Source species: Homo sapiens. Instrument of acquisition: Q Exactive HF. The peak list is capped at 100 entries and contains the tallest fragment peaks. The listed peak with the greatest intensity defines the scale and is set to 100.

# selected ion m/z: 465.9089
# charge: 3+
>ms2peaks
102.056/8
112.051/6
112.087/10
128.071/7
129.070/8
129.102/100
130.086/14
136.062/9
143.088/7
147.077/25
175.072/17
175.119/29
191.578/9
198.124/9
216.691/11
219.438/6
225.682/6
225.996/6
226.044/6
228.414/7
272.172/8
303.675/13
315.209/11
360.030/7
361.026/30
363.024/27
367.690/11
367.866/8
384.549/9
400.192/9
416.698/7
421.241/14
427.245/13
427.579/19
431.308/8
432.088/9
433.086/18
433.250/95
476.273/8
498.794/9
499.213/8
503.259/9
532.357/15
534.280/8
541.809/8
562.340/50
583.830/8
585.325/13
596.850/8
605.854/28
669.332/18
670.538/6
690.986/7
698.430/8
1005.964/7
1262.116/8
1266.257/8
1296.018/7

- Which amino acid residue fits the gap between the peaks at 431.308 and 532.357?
  The separation is 101.049, consistent with threonine (T) at residue mass 101.048.

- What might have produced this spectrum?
  SSTRAPS[+79.9663]PTKRK
ID confidence: 0.98

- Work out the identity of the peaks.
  [(431.308, "y3 +KRK"), (532.357, "y4 +T"), (315.209, "y5²⁺ +P"), (175.072, "b2 +SS"), (503.259, "b5 +TRA"), (129.102, "y1-H2O"), (130.086, "y1-NH3"), (698.430, "y6-H3PO4"), (562.340, "y10-H3PO4²⁺"), (605.854, "y11-H3PO4²⁺"), (669.332, "b7-H3PO4"), (147.077, "a2"), (433.250, "precursor-H3PO4³⁺"), (112.087, "imm(R-NH3)")]

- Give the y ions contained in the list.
  y3, y4 and y5.

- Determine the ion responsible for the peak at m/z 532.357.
  m/z 532.357 is assigned as y4, that is, the last 4 residues (TKRK), charge 1+.

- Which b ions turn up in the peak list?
  b2 and b5.

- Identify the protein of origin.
  RNA-binding protein with serine-rich domain 1 (RNPS1, Q15287), residues 21 to 32.